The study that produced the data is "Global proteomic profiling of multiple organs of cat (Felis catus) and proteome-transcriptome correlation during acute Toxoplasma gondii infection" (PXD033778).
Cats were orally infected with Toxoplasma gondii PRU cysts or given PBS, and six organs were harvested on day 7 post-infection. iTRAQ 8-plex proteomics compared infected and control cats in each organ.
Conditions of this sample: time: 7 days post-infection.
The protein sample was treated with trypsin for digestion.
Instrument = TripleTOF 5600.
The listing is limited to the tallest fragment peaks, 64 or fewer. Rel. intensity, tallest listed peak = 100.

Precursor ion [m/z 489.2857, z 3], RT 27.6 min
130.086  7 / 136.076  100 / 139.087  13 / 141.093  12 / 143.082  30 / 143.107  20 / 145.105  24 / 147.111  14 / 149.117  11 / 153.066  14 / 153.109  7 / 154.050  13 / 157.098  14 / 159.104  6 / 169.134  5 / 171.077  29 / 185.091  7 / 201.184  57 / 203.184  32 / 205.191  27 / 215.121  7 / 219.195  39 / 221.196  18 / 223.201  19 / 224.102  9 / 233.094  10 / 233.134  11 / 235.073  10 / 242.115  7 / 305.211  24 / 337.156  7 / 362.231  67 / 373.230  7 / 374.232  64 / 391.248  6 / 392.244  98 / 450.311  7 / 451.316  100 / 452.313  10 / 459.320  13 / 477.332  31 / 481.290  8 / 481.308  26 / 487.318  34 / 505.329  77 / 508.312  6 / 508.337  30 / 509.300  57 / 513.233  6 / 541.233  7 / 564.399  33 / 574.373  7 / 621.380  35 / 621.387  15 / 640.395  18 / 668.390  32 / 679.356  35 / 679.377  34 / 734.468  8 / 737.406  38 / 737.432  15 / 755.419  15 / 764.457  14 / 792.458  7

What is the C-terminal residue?
K, that is, lysine.

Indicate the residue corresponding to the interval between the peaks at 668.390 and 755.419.
Delta = 87.029; match: serine (S) (residue mass 87.032).

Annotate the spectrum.
451.316 y1; 564.399 y2; 392.244 b1; 505.329 b2; 668.390 b3; 755.419 b4; 734.468 y4-CH4SO; 487.318 b2-H2O; 737.406 b4-H2O; 477.332 a2; 640.395 a3; 136.076 imm Y; 305.211 tag ion

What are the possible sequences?
[iTRAQ8plex]-SLYSM[Oxidation]IK[iTRAQ8plex]
Posterior probability: 0.99

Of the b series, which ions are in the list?
b1, b2, b3 and b4.

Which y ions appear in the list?
y1 and y2.

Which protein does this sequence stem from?
Annexin (ANXA6, A0ABI7Y8N5), residues 367 to 373; number of other genes with the same peptide: 1.